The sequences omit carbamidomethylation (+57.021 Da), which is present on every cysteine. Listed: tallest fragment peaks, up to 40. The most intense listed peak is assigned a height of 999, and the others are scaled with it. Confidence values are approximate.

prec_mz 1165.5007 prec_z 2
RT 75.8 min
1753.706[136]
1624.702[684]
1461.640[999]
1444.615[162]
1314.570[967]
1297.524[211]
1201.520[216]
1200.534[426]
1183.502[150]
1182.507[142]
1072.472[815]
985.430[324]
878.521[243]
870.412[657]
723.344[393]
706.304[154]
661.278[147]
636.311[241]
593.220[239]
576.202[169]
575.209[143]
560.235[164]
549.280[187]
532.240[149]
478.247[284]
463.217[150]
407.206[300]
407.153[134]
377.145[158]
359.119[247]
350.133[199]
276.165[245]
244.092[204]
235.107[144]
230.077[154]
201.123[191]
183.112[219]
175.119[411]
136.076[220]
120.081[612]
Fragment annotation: 175.119 is y1; 276.165 is y2; 407.206 is y3; 478.247 is y4; 549.280 is y5; 636.311 is y6; 723.344 is y7; 870.412 is y8; 985.430 is y9; 1072.472 is y10; 1200.534 is y11; 1314.570 is y12; 1461.640 is y13; 1624.702 is y14; 201.123 is b2; 463.217 is b4; 706.304 is b6; 1183.502 is y11-NH3; 1444.615 is y13-NH3; 183.112 is b2-H2O; 560.235 is b5-NH3; 230.077 is int(DN); 235.107 is int(SF); 244.092 is int(NE); 350.133 is int(SFD); 359.119 is int(DNE); 377.145 is int(FDN); 407.153 is int(NEY); 120.081 is Imm-F; 136.076 is Imm-Y
Candidates: {"ISFDNEYFNQSDFSSAAMTR": "99%"}
Modifications: none
Chemical formula: C101H144N26O36S
Calculated mass: 2328.9957 Da
Bonds covered: 16 of 19
Stretches of unproven order: I1-S2, F3-D4, N5-E6

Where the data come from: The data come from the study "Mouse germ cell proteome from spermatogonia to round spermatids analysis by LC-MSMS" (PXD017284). Sample organism: Mus musculus. The enzyme used for digestion was trypsin. Data were collected with HCD fragmentation on Q Exactive HF.